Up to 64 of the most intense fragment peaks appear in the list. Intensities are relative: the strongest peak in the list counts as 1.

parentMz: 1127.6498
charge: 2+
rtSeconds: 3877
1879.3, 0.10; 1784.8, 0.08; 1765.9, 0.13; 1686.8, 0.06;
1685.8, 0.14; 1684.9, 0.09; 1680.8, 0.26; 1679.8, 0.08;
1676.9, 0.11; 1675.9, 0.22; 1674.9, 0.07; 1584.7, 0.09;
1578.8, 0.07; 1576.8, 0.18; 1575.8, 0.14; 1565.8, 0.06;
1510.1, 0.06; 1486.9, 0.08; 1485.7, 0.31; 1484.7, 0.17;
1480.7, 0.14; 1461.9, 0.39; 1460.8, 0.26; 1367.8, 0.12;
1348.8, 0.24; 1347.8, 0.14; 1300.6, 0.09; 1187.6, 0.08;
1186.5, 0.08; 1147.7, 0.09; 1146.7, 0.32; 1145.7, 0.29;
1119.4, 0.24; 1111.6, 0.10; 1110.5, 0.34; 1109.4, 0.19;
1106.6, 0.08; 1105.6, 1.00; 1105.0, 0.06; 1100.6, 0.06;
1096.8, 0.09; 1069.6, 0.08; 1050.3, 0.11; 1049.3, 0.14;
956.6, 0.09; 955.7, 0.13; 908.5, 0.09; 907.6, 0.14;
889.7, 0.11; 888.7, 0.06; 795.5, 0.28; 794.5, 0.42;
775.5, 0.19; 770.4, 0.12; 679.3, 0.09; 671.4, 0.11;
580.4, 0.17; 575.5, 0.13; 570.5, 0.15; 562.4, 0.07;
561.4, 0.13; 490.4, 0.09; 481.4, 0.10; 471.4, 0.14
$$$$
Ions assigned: 490.4 = y3 +GGK[+229.1629], 561.4 = y4 +A, 775.5 = y6 +TI, 888.7 = y7 +I, 1145.7 = y10 +SGL, 1347.8 = y12 +SD, 1460.8 = y13 +I, 1575.8 = y14 +D, 1674.9 = y15 +V, 580.4 = b3 +[+229.1629]-NHV, 679.3 = b4 +V, 794.5 = b5 +D, 907.6 = b6 +I, 1109.4 = b8 +SD, 1348.8 = b11-H2O, 1461.9 = b12-H2O, 1675.9 = b14-H2O, 795.5 = b5 M+1, 908.5 = b6 M+1
What it could be: {"[+229.1629]-NHVVDISDSGLITIAGGK[+229.1629]": "confident, 99%"}
Mods: a TMT 6/10/11-plex tag on the N-terminus and a TMT 6/10/11-plex tag on K18; Chemical formula: C93[13C]8H170N24[15N]2O31; Calculated mass: 2253.2734 Da; Intensity explained: 36%; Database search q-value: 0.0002; Source protein: Glycerol-3-phosphate dehydrogenase, mitochondrial (Gpd2, Q64521); Position in protein: 419-436; Protein's organism: Mus musculus; Observed mass: 2253.285 Da; Order not shown by the fragments: N1-V3, S7-D8, S9-L11, T13-I14, G16-K18

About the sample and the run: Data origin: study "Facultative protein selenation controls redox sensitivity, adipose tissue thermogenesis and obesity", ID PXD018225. The sample was taken from Mus musculus. Digestion of the proteins employed trypsin. These are CID spectra acquired on LTQ Orbitrap Velos. Expect fragment mass errors of up to 0.5 m/z.